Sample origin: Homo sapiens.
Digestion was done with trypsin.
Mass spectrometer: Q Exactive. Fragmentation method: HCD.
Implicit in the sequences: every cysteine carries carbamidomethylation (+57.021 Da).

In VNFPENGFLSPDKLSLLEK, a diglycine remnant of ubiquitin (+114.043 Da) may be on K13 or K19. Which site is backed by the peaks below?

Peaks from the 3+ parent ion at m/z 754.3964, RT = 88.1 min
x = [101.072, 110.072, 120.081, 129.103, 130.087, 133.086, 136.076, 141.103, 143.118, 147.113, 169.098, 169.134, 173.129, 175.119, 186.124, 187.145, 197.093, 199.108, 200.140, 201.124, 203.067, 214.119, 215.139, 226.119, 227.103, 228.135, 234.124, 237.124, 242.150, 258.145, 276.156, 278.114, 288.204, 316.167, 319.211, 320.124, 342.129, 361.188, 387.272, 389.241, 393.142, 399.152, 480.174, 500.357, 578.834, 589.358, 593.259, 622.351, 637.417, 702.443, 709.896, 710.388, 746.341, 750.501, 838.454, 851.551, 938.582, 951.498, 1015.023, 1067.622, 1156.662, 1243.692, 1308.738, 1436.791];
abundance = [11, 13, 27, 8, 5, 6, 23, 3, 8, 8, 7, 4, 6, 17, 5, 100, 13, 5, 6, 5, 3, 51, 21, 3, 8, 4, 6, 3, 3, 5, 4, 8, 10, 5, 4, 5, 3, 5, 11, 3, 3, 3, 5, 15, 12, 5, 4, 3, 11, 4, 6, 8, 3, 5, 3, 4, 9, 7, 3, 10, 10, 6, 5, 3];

Putting the modification on K13 matches y1+ at 147.113, y5+ at 589.358 and y6+ at 702.443; putting it on K19 does not. The modification is on K13: VNFPENGFLSPDK[GG]LSLLEK.

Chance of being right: 0.99
Peak assignments: [(147.113, "y1+"), (276.156, "y2+"), (389.241, "y3+"), (589.358, "y5+"), (702.443, "y6+"), (1156.662, "y9+"), (578.834, "y9++"), (1243.692, "y10+"), (622.351, "y10++"), (214.119, "b2+"), (361.188, "b3+"), (129.103, "y1-H2O+"), (130.087, "y1-NH3+"), (258.145, "y2-H2O+"), (197.093, "b2-NH3+"), (186.124, "a2+"), (120.081, "imm. F")]